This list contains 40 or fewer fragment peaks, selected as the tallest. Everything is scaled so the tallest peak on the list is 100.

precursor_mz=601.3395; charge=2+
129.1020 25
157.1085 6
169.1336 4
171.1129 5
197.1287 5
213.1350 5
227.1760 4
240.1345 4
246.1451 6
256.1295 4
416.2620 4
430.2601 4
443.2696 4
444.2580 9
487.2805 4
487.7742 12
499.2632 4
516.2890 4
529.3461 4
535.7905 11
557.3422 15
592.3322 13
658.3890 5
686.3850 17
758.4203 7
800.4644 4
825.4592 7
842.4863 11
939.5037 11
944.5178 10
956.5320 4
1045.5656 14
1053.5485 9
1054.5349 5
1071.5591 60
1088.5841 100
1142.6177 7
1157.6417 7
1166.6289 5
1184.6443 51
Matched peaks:
246.1451: y2 +NL
516.2890: y4 +RN
758.4203: y6 +IE
944.5178: y8 +SV
1045.5656: y9 +T
444.2580: b4
557.3422: b5 +I
686.3850: b6 +E
842.4863: b7 +R
956.5320: b8 +N
535.7905: b9 2+ +N
499.2632: y4-NH3
825.4592: b7-NH3
939.5037: b8-NH3
1053.5485: b9-NH3
416.2620: a4
529.3461: a5
658.3890: a6
592.3322: prec-H2O 2+
Call: RTSVIERNNL
Estimated confidence: good
PTMs: none
Bonds covered: 8 of 9
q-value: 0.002
Protein match: Translation initiation factor eIF2B subunit alpha (ZK1098.4, P34604)
Location: 257-266
Taxon: Caenorhabditis elegans
Stretches of unproven order: S3-V4

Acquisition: Sampled organism(s): Caenorhabditis elegans. The sample: strain: syp-4::ha(ie29); gfp::cosa-1(meIs8); genotype: HA-tagged SYP-4, GFP-tagged COSA-1; material: meiotic nuclei from germline; time: young adult (48 hours after L1); medium: peptone-enriched nematode growth medium with E. coli OP50; treatment: bait: anti-HA antibody (SYP-4::HA); extract: anti-HA immunoprecipitation, in-gel digestion. Proteolytic enzyme: chymotrypsin.